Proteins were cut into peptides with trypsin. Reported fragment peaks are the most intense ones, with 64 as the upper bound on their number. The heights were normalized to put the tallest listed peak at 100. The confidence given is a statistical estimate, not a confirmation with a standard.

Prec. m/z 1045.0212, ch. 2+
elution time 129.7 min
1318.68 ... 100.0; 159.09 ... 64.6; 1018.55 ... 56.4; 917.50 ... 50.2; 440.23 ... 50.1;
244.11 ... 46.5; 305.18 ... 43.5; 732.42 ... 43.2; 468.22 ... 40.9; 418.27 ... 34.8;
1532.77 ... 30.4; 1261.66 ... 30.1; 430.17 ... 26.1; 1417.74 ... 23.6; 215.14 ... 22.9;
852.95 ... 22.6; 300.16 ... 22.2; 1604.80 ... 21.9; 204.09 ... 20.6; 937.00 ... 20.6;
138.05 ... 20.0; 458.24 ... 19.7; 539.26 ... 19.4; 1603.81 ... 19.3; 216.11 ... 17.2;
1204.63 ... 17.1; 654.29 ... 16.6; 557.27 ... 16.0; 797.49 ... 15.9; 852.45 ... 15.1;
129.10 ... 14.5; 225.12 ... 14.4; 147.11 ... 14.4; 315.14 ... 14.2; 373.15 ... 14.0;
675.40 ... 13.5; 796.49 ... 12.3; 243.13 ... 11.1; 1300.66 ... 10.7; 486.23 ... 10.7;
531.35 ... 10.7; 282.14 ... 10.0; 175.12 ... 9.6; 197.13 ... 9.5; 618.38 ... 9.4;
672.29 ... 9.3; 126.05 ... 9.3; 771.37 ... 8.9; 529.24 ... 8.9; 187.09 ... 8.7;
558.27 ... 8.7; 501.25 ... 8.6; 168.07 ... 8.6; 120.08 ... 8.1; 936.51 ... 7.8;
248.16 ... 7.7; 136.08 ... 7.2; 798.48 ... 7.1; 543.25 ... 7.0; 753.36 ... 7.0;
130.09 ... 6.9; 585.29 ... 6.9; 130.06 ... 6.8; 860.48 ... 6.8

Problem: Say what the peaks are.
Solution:
1318.68,y14
159.09,imm. W
1018.55,y11
917.50,y10
244.11,internal-GW
305.18,y3
732.42,y8
468.22,b4-H2O
418.27,y4
1532.77,y16
1261.66,y13
430.17,internal-GWAD
1417.74,y15
215.14,a2
300.16,b3
1604.80,y17 13C
458.24,a4
539.26,b5-H2O
1603.81,y17
216.11,internal-GW-CO
1204.63,y12
654.29,b6-H2O
557.27,b5
129.10,y1-H2O
225.12,b2-H2O
147.11,y1
373.15,internal-WAD
675.40,y7
243.13,b2
1300.66,y14-H2O
486.23,b4
531.35,y5
282.14,b3-H2O
618.38,y6
672.29,b6
771.37,b7
248.16,y2
753.36,b7-H2O
130.09,y1-NH3
860.48,y9

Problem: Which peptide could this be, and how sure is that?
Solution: {"EIGWADVGGWTGQGGSILGTK": 0.99}

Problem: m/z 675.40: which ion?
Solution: The signal at m/z 675.40 corresponds to y7, namely the last 7 residues (GSILGTK), charge 1+.